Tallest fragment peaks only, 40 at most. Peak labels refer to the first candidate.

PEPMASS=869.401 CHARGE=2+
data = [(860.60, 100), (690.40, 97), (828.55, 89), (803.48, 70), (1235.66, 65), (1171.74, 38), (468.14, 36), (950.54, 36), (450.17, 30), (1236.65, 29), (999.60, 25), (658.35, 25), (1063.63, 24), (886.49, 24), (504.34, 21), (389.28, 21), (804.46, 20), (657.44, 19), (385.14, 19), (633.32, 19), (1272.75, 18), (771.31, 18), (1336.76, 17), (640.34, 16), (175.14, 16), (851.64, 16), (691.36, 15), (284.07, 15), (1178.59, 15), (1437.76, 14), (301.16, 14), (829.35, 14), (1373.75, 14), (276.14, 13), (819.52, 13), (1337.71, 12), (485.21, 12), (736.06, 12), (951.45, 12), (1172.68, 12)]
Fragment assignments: 175.14 (y1); 276.14 (y2); 284.07 (b3-17); 301.16 (b3); 385.14 (b4-17); 389.28 (y3); 485.21 (b5-18); 504.34 (y4); 633.32 (y5); 657.44 (b7-18); 658.35 (b7-17); 690.40 (y6); 691.36 (y6+i); 771.31 (b8-17); 803.48 (y7); 804.46 (y7+i); 860.60 (p-18(2+)); 950.54 (y8); 951.45 (y8+i); 1063.63 (y9); 1178.59 (y10); 1235.66 (y11); 1236.65 (y11+i); 1336.76 (y12); 1337.71 (y12+i); 1437.76 (y13)
Possible sequences:
- QGDTTGDLM(ox)LGEDLTR, very strong
Molecular formula: C69H116N20O30S
Calculated monoisotopic mass: 1736.7887 Da
Cleavages seen: 13 of 15
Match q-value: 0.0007
From protein: SLH domain-containing protein (Ccel_3398, B8I1Q1)
Residues: 47-62
Precursor neutral mass: 1736.787 Da
Peptide ends: one end was not made by the enzyme
Residues the ladder does not order: Q1-D3

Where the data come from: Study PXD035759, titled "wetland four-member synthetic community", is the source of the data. Conditions of this sample: organism: Ruminiclostridium cellulolyticum + Desulfovibrio vulgaris + Methanospirillum hungatei + Methanosaeta concilii; strain: H10 + Hildenborough + JF-1 + GP6; material: cells (quad-culture cell pellet); medium: modified VM medium with 10 g/L cellulose. Digestion of the proteins employed trypsin. Which instrument and fragmentation? LTQ Orbitrap Elite and HCD. Fragment masses are of low resolution, good to about 0.5 m/z.